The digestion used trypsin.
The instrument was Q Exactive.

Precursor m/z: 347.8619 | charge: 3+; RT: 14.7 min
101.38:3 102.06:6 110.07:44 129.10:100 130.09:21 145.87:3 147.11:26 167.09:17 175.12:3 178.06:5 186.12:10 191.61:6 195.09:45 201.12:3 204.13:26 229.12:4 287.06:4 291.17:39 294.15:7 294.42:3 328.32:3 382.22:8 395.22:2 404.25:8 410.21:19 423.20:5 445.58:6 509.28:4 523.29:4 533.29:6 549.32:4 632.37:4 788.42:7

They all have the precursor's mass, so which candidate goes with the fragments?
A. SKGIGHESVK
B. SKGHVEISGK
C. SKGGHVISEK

Result: B, SKGHVEISGK. How many b and y ions match? 1 for A, 8 for B and 1 for C.

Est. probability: 99%
Fragment annotation:
mz,ion
147.11,y1+
204.13,y2+
291.17,y3+
404.25,y4+
533.29,y5+
632.37,y6+
410.21,b4+
509.28,b5+
129.10,y1-H2O+
130.09,y1-NH3+
186.12,y2-H2O+
382.22,a4+
167.09,GH-CO internal
195.09,GH internal
201.12,IS internal
229.12,VE internal
423.20,GHVE internal
102.06,imm. E
110.07,imm. H